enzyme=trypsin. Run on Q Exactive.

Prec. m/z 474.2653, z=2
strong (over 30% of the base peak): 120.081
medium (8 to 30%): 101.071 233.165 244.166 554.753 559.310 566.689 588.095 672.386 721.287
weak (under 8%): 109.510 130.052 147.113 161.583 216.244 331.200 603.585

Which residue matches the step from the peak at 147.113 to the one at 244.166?
The step is 97.053; proline (P) has residue mass 97.053 and matches it.

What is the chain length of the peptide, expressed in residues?
The peptide has 9 residues.

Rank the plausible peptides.
  GAFLIDSPK 0.99

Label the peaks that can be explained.
a2+ = 101.071, imm F = 120.081, y1+ = 147.113, y2+ = 244.166, y3+ = 331.200, y5+ = 559.310